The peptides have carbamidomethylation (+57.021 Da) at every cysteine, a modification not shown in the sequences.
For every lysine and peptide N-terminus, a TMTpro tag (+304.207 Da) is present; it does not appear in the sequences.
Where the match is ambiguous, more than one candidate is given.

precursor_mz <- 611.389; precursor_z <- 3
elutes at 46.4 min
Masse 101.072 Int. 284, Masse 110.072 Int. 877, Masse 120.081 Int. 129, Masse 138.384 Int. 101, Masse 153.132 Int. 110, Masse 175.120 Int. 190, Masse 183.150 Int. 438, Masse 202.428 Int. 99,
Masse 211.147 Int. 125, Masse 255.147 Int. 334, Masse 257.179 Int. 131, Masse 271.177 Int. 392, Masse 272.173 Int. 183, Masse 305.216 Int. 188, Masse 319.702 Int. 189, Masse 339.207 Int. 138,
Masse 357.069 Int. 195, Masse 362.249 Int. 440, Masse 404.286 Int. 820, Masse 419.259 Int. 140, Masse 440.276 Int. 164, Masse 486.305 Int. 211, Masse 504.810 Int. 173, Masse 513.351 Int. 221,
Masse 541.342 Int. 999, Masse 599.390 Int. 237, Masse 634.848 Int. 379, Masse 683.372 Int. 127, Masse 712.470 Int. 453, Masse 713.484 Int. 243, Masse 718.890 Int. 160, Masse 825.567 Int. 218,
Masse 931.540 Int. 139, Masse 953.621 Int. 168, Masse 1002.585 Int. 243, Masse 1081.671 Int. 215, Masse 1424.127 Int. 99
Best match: VHPIQQILITLPR (prob. 99%)
Modified residues: only the fixed ones | Chemical formula: C79[13C]7H147N21[15N]2O20 | Monoisotopic mass: 1831.1368 Da | Intensity explained: 71% | Backbone bonds with an ion: 11 of 12 | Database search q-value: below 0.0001 | Order not fixed by the main ion series: T10-L11
Ion assignments:
Masse 101.072 Int. 284 = immonium Q, Masse 110.072 Int. 877 = immonium H, Masse 120.081 Int. 129 = none, Masse 138.384 Int. 101 = none, Masse 153.132 Int. 110 = none, Masse 175.120 Int. 190 = y1, Masse 183.150 Int. 438 = int(PI-CO), Masse 202.428 Int. 99 = none,
Masse 211.147 Int. 125 = int(PI), Masse 255.147 Int. 334 = y2-NH3, Masse 257.179 Int. 131 = none, Masse 271.177 Int. 392 = b2^2+, Masse 272.173 Int. 183 = y2, Masse 305.216 Int. 188 = tag ion, Masse 319.702 Int. 189 = b3^2+, Masse 339.207 Int. 138 = int(PIQ),
Masse 357.069 Int. 195 = none, Masse 362.249 Int. 440 = none, Masse 404.286 Int. 820 = b1, Masse 419.259 Int. 140 = none, Masse 440.276 Int. 164 = b5^2+, Masse 486.305 Int. 211 = y4, Masse 504.810 Int. 173 = none, Masse 513.351 Int. 221 = a2,
Masse 541.342 Int. 999 = b2, Masse 599.390 Int. 237 = y5, Masse 634.848 Int. 379 = none, Masse 683.372 Int. 127 = none, Masse 712.470 Int. 453 = y6, Masse 713.484 Int. 243 = none, Masse 718.890 Int. 160 = none, Masse 825.567 Int. 218 = y7,
Masse 931.540 Int. 139 = none, Masse 953.621 Int. 168 = y8, Masse 1002.585 Int. 243 = none, Masse 1081.671 Int. 215 = y9, Masse 1424.127 Int. 99 = none

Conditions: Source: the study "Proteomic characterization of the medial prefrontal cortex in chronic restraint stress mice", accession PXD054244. Species of origin: Mus musculus. Recorded for this sample: material: medial prefrontal cortex. Enzyme: trypsin. Spectra were acquired on Orbitrap Fusion Lumos.